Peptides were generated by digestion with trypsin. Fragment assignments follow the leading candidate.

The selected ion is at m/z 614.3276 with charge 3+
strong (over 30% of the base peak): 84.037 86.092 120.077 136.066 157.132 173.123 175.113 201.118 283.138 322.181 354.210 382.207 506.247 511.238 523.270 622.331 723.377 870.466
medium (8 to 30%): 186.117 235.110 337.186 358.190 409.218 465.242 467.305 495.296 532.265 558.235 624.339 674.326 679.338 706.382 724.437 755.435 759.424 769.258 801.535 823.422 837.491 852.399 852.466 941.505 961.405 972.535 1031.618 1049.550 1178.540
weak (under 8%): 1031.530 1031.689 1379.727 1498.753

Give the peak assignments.
175.11 [y1] | 322.18 [y2] | 409.22 [y3] | 523.27 [y4] | 622.33 [y5] | 723.38 [y6] | 870.47 [y7] | 941.51 [y8] | 495.30 [b5] | 624.34 [b6] | 506.25 [y4-NH3] | 852.47 [y7-H2O] | 467.31 [a5] | 283.14 [int. PAN] | 382.21 [int. PANV] | 674.33 [int. PANVEY]

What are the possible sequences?
- LPANVEYLAFTVNSFR (prob. 99%)

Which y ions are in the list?
y1, y2, y3, y4, y5, y6, y7 and y8.

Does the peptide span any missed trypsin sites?
It has none.